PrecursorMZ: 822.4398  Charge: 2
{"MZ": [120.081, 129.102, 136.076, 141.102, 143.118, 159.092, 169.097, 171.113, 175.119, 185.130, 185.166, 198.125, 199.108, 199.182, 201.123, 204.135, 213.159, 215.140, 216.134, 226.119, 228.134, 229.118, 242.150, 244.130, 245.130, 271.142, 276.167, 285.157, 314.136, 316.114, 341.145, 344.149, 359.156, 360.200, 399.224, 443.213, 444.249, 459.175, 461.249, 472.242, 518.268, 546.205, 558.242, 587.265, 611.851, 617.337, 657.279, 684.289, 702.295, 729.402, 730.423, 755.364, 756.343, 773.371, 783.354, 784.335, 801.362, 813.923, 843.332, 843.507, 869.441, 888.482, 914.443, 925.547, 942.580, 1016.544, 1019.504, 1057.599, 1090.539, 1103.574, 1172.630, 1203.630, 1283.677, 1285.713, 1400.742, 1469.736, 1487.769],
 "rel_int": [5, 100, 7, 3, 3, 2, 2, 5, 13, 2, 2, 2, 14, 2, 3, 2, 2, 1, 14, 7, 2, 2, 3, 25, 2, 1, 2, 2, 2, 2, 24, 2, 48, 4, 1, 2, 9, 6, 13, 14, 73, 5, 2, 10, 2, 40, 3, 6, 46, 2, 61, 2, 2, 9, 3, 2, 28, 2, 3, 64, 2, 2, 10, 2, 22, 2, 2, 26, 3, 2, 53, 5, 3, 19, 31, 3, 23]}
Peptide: [+57.0215]-VSDIDDVILVGGQTR
Conf.: probable
Modifications: carbamidomethylation on the N-terminus
Elemental formula: C69H118N20O26
Monoisotopic mass: 1642.8526 Da
Error: +7.6 ppm
Share of listed intensity explained: 88%
Bonds covered: 13 of 14
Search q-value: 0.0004
Measured neutral mass: 1642.865 Da
Order not fixed by the main ion series: G12-Q13
Peak labels: a1 = 129.102, y5 = 518.268, y8 = 843.507, y7 = 730.423, y11 = 1172.630, b3 = 359.156, b6 = 702.295, y6 = 617.337, y13 = 1400.742, b7 = 801.362, y10 = 1057.599, b2 = 244.130, b3-18 = 341.145, y14 = 1487.769, y9 = 942.580, y12 = 1285.713, b4 = 472.242, a2 = 216.134, y1 = 175.119, y4 = 461.249, b8 = 914.443, b5 = 587.265, a4 = 444.249, a7 = 773.371, b2-18 = 226.119, b6-18 = 684.289, int DIDD = 459.175, b14 = 1469.736, b7-18 = 783.354, int DI-28 = 201.123, int DI = 229.118, y9-17 = 925.547, int VI-28 = 185.166, int VI = 213.159, int IDDV = 443.213, precursor-17^2+ = 813.923, y2 = 276.167

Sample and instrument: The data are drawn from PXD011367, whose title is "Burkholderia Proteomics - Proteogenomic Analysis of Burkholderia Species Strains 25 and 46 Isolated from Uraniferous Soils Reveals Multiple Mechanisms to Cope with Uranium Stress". Material from Burkholderia sp. H5.7(2011) was analysed. Two Burkholderia strains isolated from uranium-contaminated soil were grown in microcosms with or without uranyl nitrate to study how they cope with uranium stress. Cell proteomes from treated and untreated cultures at day 1, the time of maximum uranium depletion, were compared by label-free shotgun proteomics alongside genome sequencing. Enzyme used for proteolysis: trypsin. Recorded on Q Exactive.